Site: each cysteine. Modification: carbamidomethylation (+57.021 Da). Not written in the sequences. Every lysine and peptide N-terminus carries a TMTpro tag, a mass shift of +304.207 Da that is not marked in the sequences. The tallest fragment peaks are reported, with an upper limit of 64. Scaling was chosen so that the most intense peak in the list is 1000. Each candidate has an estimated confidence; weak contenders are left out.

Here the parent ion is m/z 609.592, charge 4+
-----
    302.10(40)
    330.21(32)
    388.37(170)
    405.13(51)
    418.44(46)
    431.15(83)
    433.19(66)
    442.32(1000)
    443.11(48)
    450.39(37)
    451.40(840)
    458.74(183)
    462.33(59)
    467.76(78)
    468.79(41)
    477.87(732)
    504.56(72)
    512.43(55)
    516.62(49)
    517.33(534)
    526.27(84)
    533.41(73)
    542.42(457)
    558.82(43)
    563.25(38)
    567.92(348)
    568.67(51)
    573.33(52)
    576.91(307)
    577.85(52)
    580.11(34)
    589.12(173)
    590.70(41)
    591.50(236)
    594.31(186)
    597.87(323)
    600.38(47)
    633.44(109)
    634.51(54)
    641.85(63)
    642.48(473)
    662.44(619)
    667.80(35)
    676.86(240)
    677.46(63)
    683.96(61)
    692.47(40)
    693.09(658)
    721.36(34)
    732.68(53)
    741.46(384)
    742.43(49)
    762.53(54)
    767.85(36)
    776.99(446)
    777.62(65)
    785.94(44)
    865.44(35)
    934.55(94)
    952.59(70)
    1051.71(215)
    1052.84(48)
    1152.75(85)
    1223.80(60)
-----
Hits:
1) EEASGSSVTAEEAKK (confident, 99%)
Mods: only the fixed ones; Elemental formula: C85[13C]21H178N20[15N]6O37; Calculated monoisotopic mass: 2434.3373 Da; Cleavages seen: 10 of 14; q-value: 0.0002; Precursor neutral mass: 2434.339 Da; Residues the ladder does not order: E1-S4, G5-S6
Assignments: 451.40 = y1, 517.33 = b8-18^2, 526.27 = b8^2, 542.42 = y4^2, 567.92 = b9-18^2, 576.91 = b9^2, 642.48 = y6^2, 676.86 = b11^2, 693.09 = y7^2, 721.36 = b4, 741.46 = b12^2, 776.99 = b13^2, 865.44 = b6, 934.55 = b7-18, 952.59 = b7, 1051.71 = b8, 1052.84 = b8 isotope, 1152.75 = b9, 1223.80 = b10

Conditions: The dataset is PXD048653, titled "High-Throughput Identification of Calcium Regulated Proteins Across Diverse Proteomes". This sample is of Homo sapiens origin. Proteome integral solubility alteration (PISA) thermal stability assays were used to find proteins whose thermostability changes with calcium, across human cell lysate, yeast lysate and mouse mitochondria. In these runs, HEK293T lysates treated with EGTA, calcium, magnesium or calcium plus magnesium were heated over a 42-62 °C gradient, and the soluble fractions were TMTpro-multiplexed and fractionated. Recorded for this sample: strain: HEK293T; material: cell lysate, soluble fraction after heating; treatment: thermal gradient 42-62 °C (PISA). The digestion used trypsin. MS2 spectra: CID, acquired on Orbitrap Eclipse. Fragment m/z values are accurate only to about 0.5.